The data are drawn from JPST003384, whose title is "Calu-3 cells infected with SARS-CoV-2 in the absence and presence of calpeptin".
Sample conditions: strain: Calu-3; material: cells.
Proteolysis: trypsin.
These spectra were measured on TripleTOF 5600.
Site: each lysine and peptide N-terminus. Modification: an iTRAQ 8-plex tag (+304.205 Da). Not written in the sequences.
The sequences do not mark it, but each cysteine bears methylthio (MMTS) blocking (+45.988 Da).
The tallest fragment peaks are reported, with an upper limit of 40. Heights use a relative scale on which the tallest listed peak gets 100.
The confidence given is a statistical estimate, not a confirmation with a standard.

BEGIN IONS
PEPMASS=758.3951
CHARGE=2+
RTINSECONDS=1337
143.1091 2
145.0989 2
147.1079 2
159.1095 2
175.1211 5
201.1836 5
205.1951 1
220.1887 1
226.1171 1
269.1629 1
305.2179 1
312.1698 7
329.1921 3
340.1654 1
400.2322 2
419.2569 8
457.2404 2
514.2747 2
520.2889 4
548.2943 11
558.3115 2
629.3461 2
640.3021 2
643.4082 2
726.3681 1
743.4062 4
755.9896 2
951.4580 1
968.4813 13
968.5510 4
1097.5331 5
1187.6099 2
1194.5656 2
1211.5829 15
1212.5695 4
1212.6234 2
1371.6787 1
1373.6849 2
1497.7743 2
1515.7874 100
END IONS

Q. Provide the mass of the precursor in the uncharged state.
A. With 1.00728 as the proton mass, (m/z − 1.00728) × 2 = 1514.776 Da.

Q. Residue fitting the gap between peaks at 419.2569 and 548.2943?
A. The gap is 129.0374, which matches glutamate (E), residue mass 129.0426.

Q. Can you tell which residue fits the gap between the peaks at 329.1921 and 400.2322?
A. Taking the difference yields 71.0401, in agreement with alanine (A), residue mass 71.0371.

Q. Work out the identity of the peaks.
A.
| m/z | ion |
|---|---|
| 175.1211 | y1 |
| 329.1921 | y3 |
| 400.2322 | y4 |
| 629.3461 | y7 |
| 968.4813 | y10 |
| 1097.5331 | y11 |
| 419.2569 | b1 |
| 548.2943 | b2 |
| 1187.6099 | b9 |
| 312.1698 | y3-NH3 |
| 951.4580 | y10-NH3 |
| 1515.7874 | precursor |
| 226.1171 | internal GAP |
| 340.1654 | internal PQN |

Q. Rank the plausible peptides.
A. NEPQNATGAPGR - 99%

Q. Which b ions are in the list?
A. b1, b2 and b9.

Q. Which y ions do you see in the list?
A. y1, y3, y4, y7, y10 and y11.